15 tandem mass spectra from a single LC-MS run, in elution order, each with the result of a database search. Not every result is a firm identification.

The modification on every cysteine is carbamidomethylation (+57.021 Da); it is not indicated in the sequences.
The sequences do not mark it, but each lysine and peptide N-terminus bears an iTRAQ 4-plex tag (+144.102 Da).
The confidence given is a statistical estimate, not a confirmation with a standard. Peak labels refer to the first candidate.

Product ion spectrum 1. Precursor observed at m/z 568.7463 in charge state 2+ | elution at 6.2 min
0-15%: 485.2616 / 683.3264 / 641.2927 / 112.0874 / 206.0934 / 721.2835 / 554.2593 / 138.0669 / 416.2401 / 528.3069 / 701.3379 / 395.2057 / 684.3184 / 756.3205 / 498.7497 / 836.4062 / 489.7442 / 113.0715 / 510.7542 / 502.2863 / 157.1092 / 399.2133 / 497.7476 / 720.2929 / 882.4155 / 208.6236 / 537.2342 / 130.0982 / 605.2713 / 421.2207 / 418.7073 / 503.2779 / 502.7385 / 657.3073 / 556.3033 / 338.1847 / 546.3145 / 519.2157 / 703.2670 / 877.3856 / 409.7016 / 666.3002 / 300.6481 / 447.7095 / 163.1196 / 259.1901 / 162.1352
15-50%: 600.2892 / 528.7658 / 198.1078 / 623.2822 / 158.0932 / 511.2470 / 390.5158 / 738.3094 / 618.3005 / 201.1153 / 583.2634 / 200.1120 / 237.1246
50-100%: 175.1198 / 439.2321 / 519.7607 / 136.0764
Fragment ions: 175.1198 y1, 338.1847 y2, 439.2321 y3, 554.2593 y4, 416.2401 b2, 157.1092 y1-H2O, 158.0932 y1-NH3, 421.2207 y3-H2O, 537.2342 y4-NH3, 623.2822 y5-H3PO4, 738.3094 y6-H3PO4, 399.2133 b2-NH3, 485.2616 b3-H3PO4, 600.2892 b4-H3PO4, 300.6481 b4-H3PO4²⁺, 701.3379 b5-H3PO4, 519.7607 parent-H3PO4²⁺, 112.0874 immonium R-NH3, 136.0764 immonium Y
Candidate sequences:
- RDS(+79.97)DTYR, very high, 99%
Monoisotopic mass: 1135.4781 Da | Order taken from the database: R1-D2

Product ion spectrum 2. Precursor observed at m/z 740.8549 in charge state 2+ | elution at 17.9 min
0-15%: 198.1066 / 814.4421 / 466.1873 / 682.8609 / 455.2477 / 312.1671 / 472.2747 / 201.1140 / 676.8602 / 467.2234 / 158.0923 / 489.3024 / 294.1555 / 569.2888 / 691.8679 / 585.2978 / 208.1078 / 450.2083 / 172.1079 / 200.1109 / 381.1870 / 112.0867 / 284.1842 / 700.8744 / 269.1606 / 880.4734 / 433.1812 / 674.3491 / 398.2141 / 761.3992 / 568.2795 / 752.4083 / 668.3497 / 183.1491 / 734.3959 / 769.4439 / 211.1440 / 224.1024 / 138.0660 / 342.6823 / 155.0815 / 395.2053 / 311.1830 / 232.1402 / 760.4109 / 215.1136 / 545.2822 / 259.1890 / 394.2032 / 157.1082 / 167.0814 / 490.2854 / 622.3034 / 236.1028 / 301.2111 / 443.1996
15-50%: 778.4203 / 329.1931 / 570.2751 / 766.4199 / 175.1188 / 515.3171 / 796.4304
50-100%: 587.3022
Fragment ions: 175.1188 y1, 232.1402 y2, 329.1931 y3, 301.2111 b1, 472.2747 b3, 587.3022 b4, 157.1082 y1-H2O, 158.0923 y1-NH3, 215.1136 y2-NH3, 311.1830 y3-H2O, 312.1671 y3-NH3, 398.2141 y4-H3PO4, 796.4304 y8-H3PO4, 455.2477 b3-NH3, 569.2888 b4-H2O, 570.2751 b4-NH3, 880.4734 b7-H2O, 691.8679 parent-H3PO4²⁺, 155.0815 PG internal, 183.1491 PL-CO internal, 211.1440 PL internal, 112.0867 immonium R-NH3
Candidate sequences:
- RGNDPLTSS(+79.97)PGR, high, 90%
Monoisotopic mass: 1479.6953 Da | Order taken from the database: G2-N3, P5-S9

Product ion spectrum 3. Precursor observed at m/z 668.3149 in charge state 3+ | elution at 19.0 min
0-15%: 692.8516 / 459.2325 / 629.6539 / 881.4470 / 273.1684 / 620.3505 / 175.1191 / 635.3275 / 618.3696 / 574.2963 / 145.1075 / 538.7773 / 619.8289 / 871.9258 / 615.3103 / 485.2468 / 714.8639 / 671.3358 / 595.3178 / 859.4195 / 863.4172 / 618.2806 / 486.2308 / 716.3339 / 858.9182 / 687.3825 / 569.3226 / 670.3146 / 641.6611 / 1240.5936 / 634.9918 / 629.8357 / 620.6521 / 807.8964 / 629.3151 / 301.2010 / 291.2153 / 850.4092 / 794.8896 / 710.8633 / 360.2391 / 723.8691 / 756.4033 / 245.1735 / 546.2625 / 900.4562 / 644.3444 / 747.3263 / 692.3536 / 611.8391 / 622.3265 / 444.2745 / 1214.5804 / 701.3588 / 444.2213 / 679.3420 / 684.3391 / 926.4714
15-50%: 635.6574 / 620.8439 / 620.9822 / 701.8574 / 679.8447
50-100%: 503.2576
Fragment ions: 175.1191 y1, 503.2576 y5, 618.2806 y6, 747.3263 y7, 538.7773 y9²⁺, 595.3178 y10²⁺, 273.1684 b1, 459.2325 b3, 546.2625 b4, 485.2468 y5-H2O, 486.2308 y5-NH3, 629.8357 y11-H3PO4²⁺, 723.8691 y13-H3PO4²⁺, 716.3339 b6-H3PO4, 644.3444 b10-H3PO4²⁺, 701.8574 b11-H3PO4²⁺, 245.1735 a1, 635.6574 parent-H3PO4³⁺, 574.2963 GKED internal, 145.1075 cleaved tag
Candidate sequences:
- QADSTS(+79.97)IGKEDPGSSR, moderate, 65%
- QADST(+79.97)SIGKEDPGSSR, very low, 35%
The site of the modification is ambiguous.

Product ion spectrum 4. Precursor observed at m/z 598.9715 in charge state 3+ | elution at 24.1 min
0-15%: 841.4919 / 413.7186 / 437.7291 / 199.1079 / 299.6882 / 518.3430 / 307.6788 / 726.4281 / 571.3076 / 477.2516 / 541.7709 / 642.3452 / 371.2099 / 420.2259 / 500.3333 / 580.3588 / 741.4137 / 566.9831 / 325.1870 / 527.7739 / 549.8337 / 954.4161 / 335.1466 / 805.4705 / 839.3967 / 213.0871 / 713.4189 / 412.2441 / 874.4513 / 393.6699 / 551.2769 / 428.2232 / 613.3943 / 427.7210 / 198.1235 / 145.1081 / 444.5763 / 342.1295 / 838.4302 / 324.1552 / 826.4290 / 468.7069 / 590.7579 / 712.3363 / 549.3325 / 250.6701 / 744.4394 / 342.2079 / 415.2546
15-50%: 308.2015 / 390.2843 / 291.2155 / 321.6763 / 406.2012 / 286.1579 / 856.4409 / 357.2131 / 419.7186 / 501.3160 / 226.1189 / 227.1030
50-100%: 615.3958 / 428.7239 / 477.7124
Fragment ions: 291.2155 y1, 390.2843 y2, 518.3430 y3, 615.3958 y4, 308.2015 y4²⁺, 744.4394 y5, 841.4919 y6, 415.2546 b2, 335.1466 b4²⁺, 839.3967 b6, 954.4161 b7, 477.7124 b7²⁺, 590.7579 b9²⁺, 500.3333 y3-H2O, 501.3160 y3-NH3, 299.6882 y4-NH3²⁺, 726.4281 y5-H2O, 412.2441 y6-H2O²⁺, 571.3076 b4-H3PO4, 286.1579 b4-H3PO4²⁺, 642.3452 b5-H3PO4, 321.6763 b5-H3PO4²⁺, 741.4137 b6-H3PO4, 371.2099 b6-H3PO4²⁺, 856.4409 b7-H3PO4, 428.7239 b7-H3PO4²⁺, 468.7069 b7-H2O²⁺, 477.2516 b8-H3PO4²⁺, 541.7709 b9-H3PO4²⁺, 198.1235 PQ-CO internal, 199.1079 PE-CO internal, 213.0871 DP internal, 226.1189 PQ internal, 227.1030 PE internal, 324.1552 PEP internal, 325.1870 PQV internal, 342.1295 DPE internal, 551.2769 PEPQV internal, 145.1081 cleaved tag
Candidate sequences:
- NRSS(+79.97)AVDPEPQVK, moderate, 70%
- NRS(+79.97)SAVDPEPQVK, very low, 30%
The site of the modification is ambiguous.

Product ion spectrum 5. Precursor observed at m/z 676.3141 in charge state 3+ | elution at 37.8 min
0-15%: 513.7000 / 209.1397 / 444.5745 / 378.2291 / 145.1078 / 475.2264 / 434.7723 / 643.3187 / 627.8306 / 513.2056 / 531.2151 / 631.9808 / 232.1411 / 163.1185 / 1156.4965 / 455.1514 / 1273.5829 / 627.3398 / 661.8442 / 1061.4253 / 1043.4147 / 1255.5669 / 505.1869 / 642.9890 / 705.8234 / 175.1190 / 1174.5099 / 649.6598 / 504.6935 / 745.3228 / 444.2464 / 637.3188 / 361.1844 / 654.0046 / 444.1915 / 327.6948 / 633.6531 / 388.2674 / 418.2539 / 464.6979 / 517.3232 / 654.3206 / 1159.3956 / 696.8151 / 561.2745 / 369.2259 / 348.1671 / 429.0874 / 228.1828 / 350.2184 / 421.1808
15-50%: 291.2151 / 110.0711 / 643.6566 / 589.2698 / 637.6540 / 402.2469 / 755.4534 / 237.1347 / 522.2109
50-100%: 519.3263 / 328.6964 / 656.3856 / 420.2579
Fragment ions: 291.2151 y1, 420.2579 y2, 519.3263 y3, 656.3856 y4, 328.6964 y4²⁺, 755.4534 y5, 378.2291 y5²⁺, 434.7723 y6²⁺, 232.1411 b1, 361.1844 b2, 475.2264 b3, 589.2698 b4, 1159.3956 b9, 402.2469 y2-H2O, 369.2259 y5-H2O²⁺, 627.3398 y10-H3PO4²⁺, 745.3228 b6-H3PO4, 1061.4253 b9-H3PO4, 1174.5099 b10-H3PO4, 1273.5829 b11-H3PO4, 705.8234 b12-H3PO4²⁺, 561.2745 a4, 643.6566 parent-H3PO4³⁺, 209.1397 VH-CO internal, 237.1347 VH internal, 350.2184 IVH internal, 110.0711 immonium H, 145.1078 cleaved tag, 627.8306 y10-H3PO4²⁺ M+1
Candidate sequences:
- SENNSS(+79.97)NSDIVHVEK, low, 55%
- SENNSSNS(+79.97)DIVHVEK, very low, 25%
- SENNS(+79.97)SNSDIVHVEK, very low, 15%
The site of the modification is ambiguous.

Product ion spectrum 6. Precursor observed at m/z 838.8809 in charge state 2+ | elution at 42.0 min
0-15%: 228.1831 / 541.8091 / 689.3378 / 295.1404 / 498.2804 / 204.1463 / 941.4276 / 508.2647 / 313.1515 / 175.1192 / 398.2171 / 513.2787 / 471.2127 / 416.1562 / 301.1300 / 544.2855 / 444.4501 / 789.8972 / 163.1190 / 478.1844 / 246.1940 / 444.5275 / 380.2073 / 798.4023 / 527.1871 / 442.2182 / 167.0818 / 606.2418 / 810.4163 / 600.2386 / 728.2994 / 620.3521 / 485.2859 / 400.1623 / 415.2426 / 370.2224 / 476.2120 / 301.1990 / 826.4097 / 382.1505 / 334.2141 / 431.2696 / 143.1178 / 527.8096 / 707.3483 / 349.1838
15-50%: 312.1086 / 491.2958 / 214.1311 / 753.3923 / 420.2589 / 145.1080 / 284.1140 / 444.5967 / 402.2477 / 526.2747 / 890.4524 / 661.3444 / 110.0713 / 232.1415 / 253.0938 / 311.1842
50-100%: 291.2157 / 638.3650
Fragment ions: 291.2157 y1, 420.2589 y2, 491.2958 y3, 638.3650 y4, 753.3923 y5, 890.4524 y6, 312.1086 b1, 402.2477 y2-H2O, 620.3521 y4-H2O, 311.1842 b2-H3PO4, 398.2171 b3-H3PO4, 478.1844 b3-H2O, 526.2747 b4-H3PO4, 606.2418 b4-H2O, 689.3378 b5-H3PO4, 941.4276 b7-H3PO4, 471.2127 b7-H3PO4²⁺, 284.1140 a1, 789.8972 parent-H3PO4²⁺, 253.0938 HD internal, 295.1404 PSQ-H2O internal, 301.1300 YH internal, 313.1515 PSQ internal, 400.1623 HDF internal, 416.1562 YHD internal, 476.2120 PSQY internal, 728.2994 PSQYHD internal, 110.0713 immonium H, 145.1080 cleaved tag
Candidate sequences:
- S(+79.97)PSQYHDFAEK, very high, 98%
Monoisotopic mass: 1675.7487 Da | Order taken from the database: P2-Y5

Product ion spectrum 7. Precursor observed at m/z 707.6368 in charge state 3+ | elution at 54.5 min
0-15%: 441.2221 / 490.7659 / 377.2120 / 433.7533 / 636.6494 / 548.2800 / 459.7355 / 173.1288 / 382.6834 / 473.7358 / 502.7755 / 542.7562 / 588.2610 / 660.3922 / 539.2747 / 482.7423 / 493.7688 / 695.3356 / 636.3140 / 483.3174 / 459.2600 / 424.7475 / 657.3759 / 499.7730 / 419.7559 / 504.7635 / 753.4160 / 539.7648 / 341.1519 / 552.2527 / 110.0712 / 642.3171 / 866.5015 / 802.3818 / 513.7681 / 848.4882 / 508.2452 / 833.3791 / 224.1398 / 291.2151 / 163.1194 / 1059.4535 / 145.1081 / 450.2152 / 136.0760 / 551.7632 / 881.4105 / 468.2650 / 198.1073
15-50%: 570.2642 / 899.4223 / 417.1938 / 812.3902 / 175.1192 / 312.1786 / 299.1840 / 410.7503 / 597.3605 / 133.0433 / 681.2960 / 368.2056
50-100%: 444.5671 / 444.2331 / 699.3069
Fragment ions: 175.1192 y1, 312.1786 y2, 441.2221 y3, 570.2642 y4, 699.3069 y5, 812.3902 y6, 899.4223 y7, 450.2152 y7²⁺, 1059.4535 y8, 695.3356 b4, 552.2527 y4-H2O, 681.2960 y5-H2O, 341.1519 y5-H2O²⁺, 881.4105 y7-H2O, 483.3174 b3-H3PO4, 597.3605 b4-H3PO4, 299.1840 b4-H3PO4²⁺, 382.6834 b5-H3PO4²⁺, 482.7423 b7-H3PO4²⁺, 110.0712 immonium H, 133.0433 immonium C(cam), 145.1081 cleaved tag
Candidate sequences:
- RLS(+79.97)NS(+79.97)SLCSIEEEHR, high, 85%
- RLS(+79.97)NSS(+79.97)LCSIEEEHR, very low, 10%
The site of the modification is ambiguous.
Monoisotopic mass: 2119.8881 Da | Order taken from the database: R1-N4, S5-L7

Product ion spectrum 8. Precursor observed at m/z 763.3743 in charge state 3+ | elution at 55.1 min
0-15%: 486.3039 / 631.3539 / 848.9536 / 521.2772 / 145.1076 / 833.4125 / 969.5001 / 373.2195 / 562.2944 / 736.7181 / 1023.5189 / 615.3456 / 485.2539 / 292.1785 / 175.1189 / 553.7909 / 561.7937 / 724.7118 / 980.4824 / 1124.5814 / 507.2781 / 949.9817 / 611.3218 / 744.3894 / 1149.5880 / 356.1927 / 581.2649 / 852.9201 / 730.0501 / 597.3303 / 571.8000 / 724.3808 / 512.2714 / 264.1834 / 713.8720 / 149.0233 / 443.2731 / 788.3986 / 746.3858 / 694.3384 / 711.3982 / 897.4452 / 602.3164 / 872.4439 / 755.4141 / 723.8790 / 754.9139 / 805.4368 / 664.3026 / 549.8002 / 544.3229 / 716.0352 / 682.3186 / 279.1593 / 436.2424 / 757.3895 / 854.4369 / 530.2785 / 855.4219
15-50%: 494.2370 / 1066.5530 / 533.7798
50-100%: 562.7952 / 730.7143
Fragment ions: 175.1189 y1, 373.2195 y3, 486.3039 y4, 615.3456 y5, 744.3894 y6, 872.4439 y7, 969.5001 y8, 485.2539 y8²⁺, 1066.5530 y9, 533.7798 y9²⁺, 292.1785 b1, 494.2370 b3, 581.2649 b4, 682.3186 b5, 521.2772 b7²⁺, 356.1927 y3-NH3, 597.3303 y5-H2O, 855.4219 y7-NH3, 1149.5880 y10-H3PO4, 711.3982 y11-H3PO4²⁺, 754.9139 y12-H3PO4²⁺, 805.4368 y13-H3PO4²⁺, 848.9536 y14-H3PO4²⁺, 949.9817 y16-H3PO4²⁺, 664.3026 b5-H2O, 512.2714 b7-H2O²⁺, 1124.5814 b8-H3PO4, 562.7952 b8-H3PO4²⁺, 611.3218 b9-H3PO4²⁺, 723.8790 b11-H3PO4²⁺, 788.3986 b12-H3PO4²⁺, 852.9201 b13-H3PO4²⁺, 264.1834 a1, 730.7143 parent-H3PO4³⁺, 694.3384 PPQEEL internal, 145.1076 cleaved tag, 724.3808 b11-H3PO4²⁺ M+1, 755.4141 y12-H3PO4²⁺ M+1
Candidate sequences:
- FSDSTSKT(+79.97)PPQEELPTR, very high, 99%
Monoisotopic mass: 2287.0977 Da | Order taken from the database: S2-D3, S6-K7, P15-T16

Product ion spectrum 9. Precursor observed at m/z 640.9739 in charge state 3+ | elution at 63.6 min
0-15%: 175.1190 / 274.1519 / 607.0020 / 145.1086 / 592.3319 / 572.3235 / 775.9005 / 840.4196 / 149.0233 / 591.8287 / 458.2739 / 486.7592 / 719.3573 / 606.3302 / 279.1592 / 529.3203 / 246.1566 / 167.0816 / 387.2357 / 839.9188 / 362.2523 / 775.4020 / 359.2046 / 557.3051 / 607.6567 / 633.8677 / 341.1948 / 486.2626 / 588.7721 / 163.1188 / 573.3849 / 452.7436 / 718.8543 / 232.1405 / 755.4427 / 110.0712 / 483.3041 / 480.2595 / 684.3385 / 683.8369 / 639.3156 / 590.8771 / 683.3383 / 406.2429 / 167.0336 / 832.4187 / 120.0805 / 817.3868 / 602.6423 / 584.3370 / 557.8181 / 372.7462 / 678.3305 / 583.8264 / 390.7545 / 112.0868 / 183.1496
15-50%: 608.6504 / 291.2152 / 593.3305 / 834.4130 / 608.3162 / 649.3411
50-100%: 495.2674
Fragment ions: 175.1190 y1, 232.1405 y2, 274.1519 b1, 387.2357 b2, 458.2739 b3, 834.4130 b6, 495.2674 y5-H3PO4, 649.3411 y7-H3PO4, 683.3383 y13-H3PO4²⁺, 718.8543 y14-H3PO4²⁺, 775.4020 y15-H3PO4²⁺, 817.3868 b6-NH3, 246.1566 a1, 608.3162 parent-H3PO4³⁺, 341.1948 PSR internal, 112.0868 immonium R-NH3, 120.0805 immonium F, 145.1086 cleaved tag, 608.6504 parent-H3PO4³⁺ M+1, 683.8369 y13-H3PO4²⁺ M+1, 684.3385 y13-H3PO4²⁺ M+2, 775.9005 y15-H3PO4²⁺ M+1
Candidate sequences:
- ELANFDPSRPGPPS(+79.97)GR, moderate, 65%
- ELANFDPS(+79.97)RPGPPSGR, very low, 35%
The site of the modification is ambiguous.

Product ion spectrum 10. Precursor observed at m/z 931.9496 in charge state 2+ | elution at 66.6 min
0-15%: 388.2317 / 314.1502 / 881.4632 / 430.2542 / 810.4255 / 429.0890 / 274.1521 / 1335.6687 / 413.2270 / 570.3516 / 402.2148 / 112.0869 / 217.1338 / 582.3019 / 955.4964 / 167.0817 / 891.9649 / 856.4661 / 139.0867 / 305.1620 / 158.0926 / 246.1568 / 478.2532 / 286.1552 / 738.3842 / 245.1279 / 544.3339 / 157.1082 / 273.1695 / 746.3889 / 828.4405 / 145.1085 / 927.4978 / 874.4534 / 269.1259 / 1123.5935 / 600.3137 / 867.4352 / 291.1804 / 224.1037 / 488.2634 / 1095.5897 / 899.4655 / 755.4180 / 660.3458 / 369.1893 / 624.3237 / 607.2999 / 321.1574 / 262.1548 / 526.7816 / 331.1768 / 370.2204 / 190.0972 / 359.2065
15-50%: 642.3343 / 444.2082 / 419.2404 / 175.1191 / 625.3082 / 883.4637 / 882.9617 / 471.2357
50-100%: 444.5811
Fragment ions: 175.1191 y1, 419.2404 y3, 274.1521 b1, 430.2542 b2, 642.3343 b4, 755.4180 b5, 955.4964 b7, 478.2532 b7²⁺, 526.7816 b8²⁺, 1123.5935 b9, 157.1082 y1-H2O, 158.0926 y1-NH3, 305.1620 y2-NH3, 402.2148 y3-NH3, 488.2634 y4-H3PO4, 810.4255 y8-H3PO4, 881.4632 y9-H3PO4, 1335.6687 y13-H3PO4, 746.3889 y14-H3PO4²⁺, 413.2270 b2-NH3, 624.3237 b4-H2O, 625.3082 b4-NH3, 867.4352 b6-NH3, 246.1568 a1, 927.4978 a7, 1095.5897 a9, 882.9617 parent-H3PO4²⁺, 217.1338 PF-CO internal, 245.1279 PF internal, 369.1893 RPD internal, 112.0869 immonium R-NH3, 145.1085 cleaved tag, 883.4637 parent-H3PO4²⁺ M+1
Candidate sequences:
- ERPDLEAPAPGS(+79.97)PFR, very high, 99%
Monoisotopic mass: 1861.8846 Da | Order taken from the database: P3-D4, E6-A7, P10-S12, P13-F14

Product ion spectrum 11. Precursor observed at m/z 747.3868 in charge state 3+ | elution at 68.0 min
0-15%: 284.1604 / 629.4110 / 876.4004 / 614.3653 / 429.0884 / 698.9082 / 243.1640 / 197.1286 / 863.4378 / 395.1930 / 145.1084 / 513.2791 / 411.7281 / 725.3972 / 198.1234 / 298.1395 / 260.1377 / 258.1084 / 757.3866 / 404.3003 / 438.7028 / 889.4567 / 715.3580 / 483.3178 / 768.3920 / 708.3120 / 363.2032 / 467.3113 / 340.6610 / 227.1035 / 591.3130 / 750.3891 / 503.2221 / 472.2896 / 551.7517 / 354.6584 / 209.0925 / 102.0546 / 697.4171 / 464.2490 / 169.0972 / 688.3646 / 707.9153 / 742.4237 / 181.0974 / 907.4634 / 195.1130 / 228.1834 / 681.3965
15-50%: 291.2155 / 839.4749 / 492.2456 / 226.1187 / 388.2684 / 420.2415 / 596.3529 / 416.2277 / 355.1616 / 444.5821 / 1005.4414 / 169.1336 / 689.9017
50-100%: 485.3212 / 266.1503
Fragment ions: 291.2155 y1, 388.2684 y2, 485.3212 y3, 243.1640 y3²⁺, 614.3653 y4, 742.4237 y5, 839.4749 y6, 420.2415 y6²⁺, 708.3120 b5, 876.4004 b7, 1005.4414 b8, 467.3113 y3-H2O, 596.3529 y4-H2O, 725.3972 y5-NH3, 363.2032 y5-NH3²⁺, 411.7281 y6-NH3²⁺, 416.2277 b3-H3PO4, 513.2791 b4-H3PO4, 907.4634 b8-H3PO4, 169.0972 PA internal, 169.1336 PV-CO internal, 195.1130 PP internal, 197.1286 PV internal, 198.1234 PQ-CO internal, 209.0925 EP-H2O internal, 226.1187 PQ internal, 227.1035 EP internal, 258.1084 QE internal, 266.1503 PPA internal, 284.1604 PVS internal, 298.1395 PAE internal, 355.1616 PQE internal, 395.1930 PPAE internal, 492.2456 PPPAE internal, 591.3130 PPAEPV internal, 102.0546 immonium E, 145.1084 cleaved tag
Candidate sequences:
- STT(+79.97)PPPAEPVSLPQEPPK, high, 85%
- ST(+79.97)TPPPAEPVSLPQEPPK, very low, 15%
The site of the modification is ambiguous.
Monoisotopic mass: 2239.1381 Da | Order taken from the database: S1-P5, P6-A7, P9-L12

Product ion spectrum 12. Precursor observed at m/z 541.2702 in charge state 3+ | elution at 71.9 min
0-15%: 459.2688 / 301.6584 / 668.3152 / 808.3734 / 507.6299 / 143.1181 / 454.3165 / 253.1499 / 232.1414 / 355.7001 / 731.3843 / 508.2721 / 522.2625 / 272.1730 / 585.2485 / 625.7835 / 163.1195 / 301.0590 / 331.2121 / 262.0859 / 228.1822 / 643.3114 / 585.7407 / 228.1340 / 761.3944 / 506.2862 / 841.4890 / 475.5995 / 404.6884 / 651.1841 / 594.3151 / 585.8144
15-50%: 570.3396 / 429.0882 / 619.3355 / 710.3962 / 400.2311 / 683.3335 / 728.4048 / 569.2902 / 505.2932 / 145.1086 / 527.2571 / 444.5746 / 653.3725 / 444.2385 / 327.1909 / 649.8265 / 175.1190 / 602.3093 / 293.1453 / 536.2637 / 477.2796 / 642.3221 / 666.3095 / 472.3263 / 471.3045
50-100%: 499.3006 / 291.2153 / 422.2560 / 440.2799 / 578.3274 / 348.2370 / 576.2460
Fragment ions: 291.2153 y1, 422.2560 y2, 569.2902 y3, 683.3335 y4, 232.1414 b1, 331.2121 b2, 668.3152 b5, 505.2932 y3-CH4SO, 619.3355 y4-CH4SO, 666.3095 y4-NH3, 400.2311 b3-H3PO4, 499.3006 b4-H3PO4, 570.3396 b5-H3PO4, 728.4048 b7-H3PO4, 808.3734 b7-H2O, 841.4890 b8-H3PO4, 145.1086 cleaved tag
Candidate sequences:
- SVS(+79.97)VATGLNM(+15.99)MK, very high, 98%
Monoisotopic mass: 1620.7860 Da | Order taken from the database: S3-A5, T6-L8

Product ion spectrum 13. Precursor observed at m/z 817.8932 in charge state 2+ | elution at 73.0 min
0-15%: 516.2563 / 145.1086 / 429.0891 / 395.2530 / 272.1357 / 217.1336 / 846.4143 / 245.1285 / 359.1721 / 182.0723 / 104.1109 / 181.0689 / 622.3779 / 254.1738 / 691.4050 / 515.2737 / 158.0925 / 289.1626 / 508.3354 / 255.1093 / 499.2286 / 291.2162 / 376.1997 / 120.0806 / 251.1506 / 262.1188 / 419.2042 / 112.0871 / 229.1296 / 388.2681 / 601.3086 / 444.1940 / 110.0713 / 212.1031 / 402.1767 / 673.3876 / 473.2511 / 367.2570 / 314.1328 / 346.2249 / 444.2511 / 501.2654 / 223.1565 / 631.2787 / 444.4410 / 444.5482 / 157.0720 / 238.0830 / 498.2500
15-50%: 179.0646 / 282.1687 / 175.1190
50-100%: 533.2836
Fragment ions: 175.1190 y1, 289.1626 y2, 533.2836 y4, 846.4143 y7, 282.1687 b1, 395.2530 b2, 508.3354 b3, 622.3779 b4, 158.0925 y1-NH3, 272.1357 y2-NH3, 419.2042 y3-NH3, 515.2737 y4-H2O, 516.2563 y4-NH3, 631.2787 y5-NH3, 691.4050 b5-H3PO4, 254.1738 a1, 367.2570 a2, 217.1336 PF-CO internal, 245.1285 PF internal, 262.1188 FN internal, 314.1328 PTD internal, 359.1721 PFN internal, 110.0713 immonium H, 112.0871 immonium R-NH3, 120.0806 immonium F, 145.1086 cleaved tag
Candidate sequences:
- HLLNS(+79.97)PTDPFNR, very high, 99%
Monoisotopic mass: 1633.7736 Da | Order taken from the database: P6-D8, P9-F10

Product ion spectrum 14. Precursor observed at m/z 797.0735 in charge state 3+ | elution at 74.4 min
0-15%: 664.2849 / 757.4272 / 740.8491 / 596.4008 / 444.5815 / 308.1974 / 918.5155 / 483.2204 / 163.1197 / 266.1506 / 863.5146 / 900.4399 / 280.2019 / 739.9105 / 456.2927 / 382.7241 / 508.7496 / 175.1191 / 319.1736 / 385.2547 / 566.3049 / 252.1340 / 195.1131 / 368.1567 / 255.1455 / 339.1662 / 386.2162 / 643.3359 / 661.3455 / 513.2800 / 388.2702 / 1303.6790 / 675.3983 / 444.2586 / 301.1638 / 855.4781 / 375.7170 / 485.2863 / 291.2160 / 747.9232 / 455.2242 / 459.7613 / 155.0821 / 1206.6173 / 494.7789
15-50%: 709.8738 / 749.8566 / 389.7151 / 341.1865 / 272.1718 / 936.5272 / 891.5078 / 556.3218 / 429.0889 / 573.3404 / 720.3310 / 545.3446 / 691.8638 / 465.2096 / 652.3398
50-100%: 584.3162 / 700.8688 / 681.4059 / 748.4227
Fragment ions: 175.1191 y1, 272.1718 y2, 385.2547 y3, 456.2927 y4, 681.4059 y6, 508.7496 y9²⁺, 749.8566 y15²⁺, 319.1736 b2, 513.2800 b4, 584.3162 b5, 891.5078 b8, 255.1455 y2-NH3, 382.7241 y7-H3PO4²⁺, 918.5155 y9-H3PO4, 459.7613 y9-H3PO4²⁺, 1206.6173 y13-H3PO4, 1303.6790 y14-H3PO4, 652.3398 y14-H3PO4²⁺, 700.8688 y15-H3PO4²⁺, 740.8491 y15-H2O²⁺, 301.1638 b2-H2O, 566.3049 b5-H2O, 485.2863 a4, 556.3218 a5, 863.5146 a8, 155.0821 PG internal, 195.1131 PP internal, 252.1340 PPG internal, 266.1506 PPA internal, 308.1974 PPL internal, 339.1662 PPGS internal, 483.2204 PPGSGS internal, 573.3404 PPAPPL internal
Candidate sequences:
- SSPPAPPLPPGSGSPGT(+79.97)PQALPR, low, 60%
- SSPPAPPLPPGSGS(+79.97)PGTPQALPR, very low, 35%
The site of the modification is ambiguous.

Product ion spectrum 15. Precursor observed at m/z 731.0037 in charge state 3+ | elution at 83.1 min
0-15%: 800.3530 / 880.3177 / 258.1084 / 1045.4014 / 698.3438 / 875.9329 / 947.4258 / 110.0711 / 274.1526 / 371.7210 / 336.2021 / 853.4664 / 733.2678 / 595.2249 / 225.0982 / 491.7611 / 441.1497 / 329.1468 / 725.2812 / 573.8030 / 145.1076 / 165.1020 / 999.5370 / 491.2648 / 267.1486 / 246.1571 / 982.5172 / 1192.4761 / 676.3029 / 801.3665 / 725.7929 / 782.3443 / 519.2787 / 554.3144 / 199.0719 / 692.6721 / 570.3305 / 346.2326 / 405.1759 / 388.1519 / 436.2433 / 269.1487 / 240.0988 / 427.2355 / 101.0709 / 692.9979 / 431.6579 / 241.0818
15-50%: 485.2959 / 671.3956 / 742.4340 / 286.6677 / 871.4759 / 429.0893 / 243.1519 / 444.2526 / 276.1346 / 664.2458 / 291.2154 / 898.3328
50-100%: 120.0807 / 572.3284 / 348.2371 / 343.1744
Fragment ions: 291.2154 y1, 348.2371 y2, 485.2959 y3, 243.1519 y3²⁺, 572.3284 y4, 286.6677 y4²⁺, 671.3956 y5, 336.2021 y5²⁺, 742.4340 y6, 371.7210 y6²⁺, 871.4759 y7, 436.2433 y7²⁺, 999.5370 y8, 573.8030 y9²⁺, 875.9329 y15²⁺, 274.1526 b1, 441.1497 b2, 595.2249 b4, 898.3328 b7, 1045.4014 b8, 1192.4761 b9, 554.3144 y4-H2O, 853.4664 y7-H2O, 427.2355 y7-H2O²⁺, 982.5172 y8-NH3, 491.2648 y8-H2O²⁺, 491.7611 y8-NH3²⁺, 343.1744 b2-H3PO4, 664.2458 b5-H2O, 800.3530 b7-H3PO4, 880.3177 b7-H2O, 947.4258 b8-H3PO4, 246.1571 a1, 698.3438 parent-H3PO4³⁺, 225.0982 SH internal, 240.0988 QE-H2O internal, 258.1084 QE internal, 276.1346 FQ internal, 329.1468 QEA internal, 405.1759 FQE internal, 101.0709 immonium Q, 110.0711 immonium H, 120.0807 immonium F, 145.1076 cleaved tag, 801.3665 b7-H3PO4 M+1
Candidate sequences:
- ES(+79.97)PGSSEFFQEAVSHGK, very high, 99%
Monoisotopic mass: 2189.9874 Da | Order taken from the database: P3-G4, S5-E7

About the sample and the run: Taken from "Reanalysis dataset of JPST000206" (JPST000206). Species: Homo sapiens. Conditions of this sample: strain: HCT116; material: cells; extract: IMAC phosphopeptide enrichment; itraq mix: metastatic clone (116, 117) and non-metastatic parent clone (114, 115). The proteins were cleaved with trypsin. Tandem mass spectra were obtained on LTQ Orbitrap Velos.